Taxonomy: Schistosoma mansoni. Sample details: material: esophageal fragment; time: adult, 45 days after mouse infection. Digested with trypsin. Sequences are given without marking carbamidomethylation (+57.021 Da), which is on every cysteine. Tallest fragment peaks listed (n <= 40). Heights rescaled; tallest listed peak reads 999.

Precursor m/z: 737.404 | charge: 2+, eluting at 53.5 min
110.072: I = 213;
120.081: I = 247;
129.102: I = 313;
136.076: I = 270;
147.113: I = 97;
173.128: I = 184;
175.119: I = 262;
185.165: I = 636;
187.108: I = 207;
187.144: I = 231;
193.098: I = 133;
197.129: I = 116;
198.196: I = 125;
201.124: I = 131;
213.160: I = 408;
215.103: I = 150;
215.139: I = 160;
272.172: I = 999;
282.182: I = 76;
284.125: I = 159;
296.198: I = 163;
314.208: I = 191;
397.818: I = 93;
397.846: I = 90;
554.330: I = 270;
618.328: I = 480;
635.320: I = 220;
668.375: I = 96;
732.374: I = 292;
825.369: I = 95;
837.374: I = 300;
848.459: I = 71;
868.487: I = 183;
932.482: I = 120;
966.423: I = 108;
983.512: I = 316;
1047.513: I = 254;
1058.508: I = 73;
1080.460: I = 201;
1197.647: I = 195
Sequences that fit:
#1 VLTLDSINPNM[+15.9949]IK (firm, 99%)
Modifications: oxidation on M11
Formula: C64H112N16O21S
Calculated mass: 1472.7909 Da
Matched intensity: 45%
Bonds covered: 7 of 12
Species: Schistosoma mansoni
Precursor neutral mass: 1472.793 Da
Residues the ladder does not order: V1-L2, S6-I7, P9-I12
Annotated peaks:
110.072: I = 213 ?;
120.081: I = 247 ?;
129.102: I = 313 y1-18;
136.076: I = 270 ?;
147.113: I = 97 y1;
173.128: I = 184 ?;
175.119: I = 262 ?;
185.165: I = 636 a2;
187.108: I = 207 ?;
187.144: I = 231 ?;
193.098: I = 133 ?;
197.129: I = 116 ?;
198.196: I = 125 ?;
201.124: I = 131 ?;
213.160: I = 408 b2;
215.103: I = 150 ?;
215.139: I = 160 ?;
272.172: I = 999 ?;
282.182: I = 76 ?;
284.125: I = 159 ?;
296.198: I = 163 b3-18;
314.208: I = 191 b3;
397.818: I = 93 ?;
397.846: I = 90 ?;
554.330: I = 270 y5-64;
618.328: I = 480 y5;
635.320: I = 220 ?;
668.375: I = 96 y6-64;
732.374: I = 292 y6;
825.369: I = 95 ?;
837.374: I = 300 ?;
848.459: I = 71 ?;
868.487: I = 183 y8-64;
932.482: I = 120 y8;
966.423: I = 108 ?;
983.512: I = 316 y9-64;
1047.513: I = 254 y9;
1058.508: I = 73 ?;
1080.460: I = 201 ?;
1197.647: I = 195 y11-64